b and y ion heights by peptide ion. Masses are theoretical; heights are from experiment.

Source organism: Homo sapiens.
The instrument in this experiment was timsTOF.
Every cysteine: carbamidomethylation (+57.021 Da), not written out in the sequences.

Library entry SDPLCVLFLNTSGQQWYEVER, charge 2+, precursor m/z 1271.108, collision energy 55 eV
BEGIN PEAKS
300.119 (I=750) <b3>
304.162 (I=798) <y2>
403.230 (I=664) <y3>
413.203 (I=721) <b4>
532.273 (I=539) <y4>
573.234 (I=586) <b5>
672.302 (I=481) <b6>
695.336 (I=548) <y5>
785.386 (I=1000) <b7>
881.415 (I=365) <y6>
932.455 (I=654) <b8>
1009.474 (I=539) <y7>
1045.539 (I=433) <b9>
1194.554 (I=894) <y9>
1260.629 (I=346) <b11>
1281.586 (I=433) <y10>
1382.634 (I=336) <y11>
1609.760 (I=452) <y13>
END PEAKS

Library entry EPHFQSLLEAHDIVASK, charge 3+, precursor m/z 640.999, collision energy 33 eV
BEGIN PEAKS
305.182 (I=478) <y3>
364.162 (I=858) <b3>
385.214 (I=1000) <y7^2>
404.250 (I=336) <y4>
420.732 (I=593) <y8^2>
476.748 (I=637) <b8^2>
517.334 (I=522) <y5>
632.361 (I=602) <y6>
641.854 (I=708) <y12^2>
705.883 (I=628) <y13^2>
726.321 (I=389) <b6>
759.373 (I=593) <b13^2>
769.420 (I=788) <y7>
779.417 (I=504) <y14^2>
839.405 (I=549) <b7>
840.457 (I=159) <y8>
847.947 (I=761) <y15^2>
952.489 (I=416) <b8>
969.500 (I=513) <y9>
1081.531 (I=469) <b9>
1082.584 (I=212) <y10>
1152.568 (I=726) <b10>
1195.668 (I=540) <y11>
END PEAKS

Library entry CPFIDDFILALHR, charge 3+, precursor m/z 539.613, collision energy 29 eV
BEGIN PEAKS
175.119 (I=524) <y1>
312.178 (I=1000) <y2>
425.262 (I=335) <y3>
435.271 (I=55) <y7^2>
496.299 (I=378) <y4>
518.243 (I=250) <b4>
550.298 (I=567) <y9^2>
606.840 (I=366) <y10^2>
609.383 (I=579) <y5>
722.467 (I=616) <y6>
748.297 (I=482) <b6>
869.536 (I=323) <y7>
895.365 (I=738) <b7>
1008.450 (I=219) <b8>
END PEAKS

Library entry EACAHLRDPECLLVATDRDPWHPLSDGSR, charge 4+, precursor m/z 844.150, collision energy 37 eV
BEGIN PEAKS
366.188 (I=788) <y7^2>
434.717 (I=477) <y8^2>
521.231 (I=394) <y5>
569.214 (I=689) <b5>
576.283 (I=1000) <y10^2>
711.847 (I=462) <y12^2>
726.822 (I=712) <b12^2>
731.368 (I=265) <y7>
783.364 (I=553) <b13^2>
832.898 (I=735) <b14^2>
868.416 (I=356) <b15^2>
904.937 (I=924) <y16^2>
953.426 (I=545) <b8>
961.479 (I=583) <y17^2>
1112.018 (I=765) <b19^2>
1370.640 (I=462) <b23^2>
1422.687 (I=265) <y12>
END PEAKS

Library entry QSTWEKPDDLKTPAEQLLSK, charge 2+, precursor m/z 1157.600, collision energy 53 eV
BEGIN PEAKS
347.229 (I=650) <y3>
503.225 (I=750) <b4>
632.267 (I=1000) <b5>
760.362 (I=425) <b6>
885.504 (I=638) <y8>
986.552 (I=862) <y9>
1087.469 (I=262) <b9>
1114.647 (I=112) <y10>
1342.758 (I=562) <y12>
1554.837 (I=250) <y14>
END PEAKS

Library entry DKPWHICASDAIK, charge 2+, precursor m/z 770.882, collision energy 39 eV
BEGIN PEAKS
527.261 (I=238) <b4>
604.330 (I=535) <y6>
664.320 (I=1000) <b5>
764.361 (I=634) <y7>
877.445 (I=812) <y8>
937.435 (I=564) <b7>
1014.504 (I=624) <y9>
1095.504 (I=743) <b9>
1200.583 (I=406) <y10>
1281.568 (I=723) <b11>
END PEAKS

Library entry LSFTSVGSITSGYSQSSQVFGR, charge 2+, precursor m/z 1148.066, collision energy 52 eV
BEGIN PEAKS
348.192 (I=586) <b3>
379.209 (I=750) <y3>
449.239 (I=711) <b4>
478.277 (I=633) <y4>
536.271 (I=445) <b5>
635.340 (I=898) <b6>
692.361 (I=1000) <b7>
693.368 (I=156) <y6>
780.400 (I=547) <y7>
892.477 (I=398) <b9>
908.458 (I=289) <y8>
993.525 (I=617) <b10>
995.490 (I=672) <y9>
1300.642 (I=492) <b13>
1302.607 (I=70) <y12>
1387.674 (I=78) <b14>
1403.655 (I=250) <y13>
1603.771 (I=289) <y15>
END PEAKS

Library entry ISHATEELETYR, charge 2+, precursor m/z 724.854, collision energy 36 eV
BEGIN PEAKS
338.182 (I=688) <y2>
409.219 (I=326) <b4>
439.230 (I=493) <y3>
510.267 (I=522) <b5>
568.273 (I=355) <y4>
639.310 (I=587) <b6>
681.357 (I=486) <y5>
768.352 (I=188) <b7>
810.399 (I=449) <y6>
881.436 (I=398) <b8>
939.442 (I=406) <y7>
1010.479 (I=304) <b9>
1040.490 (I=225) <y8>
1111.527 (I=1000) <y9>
END PEAKS

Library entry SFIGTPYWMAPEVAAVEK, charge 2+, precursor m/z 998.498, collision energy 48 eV
BEGIN PEAKS
405.213 (I=902) <b4>
506.261 (I=598) <b5>
745.409 (I=565) <y7>
842.462 (I=1000) <y8>
913.499 (I=370) <y9>
1044.539 (I=707) <y10>
1230.619 (I=630) <y11>
END PEAKS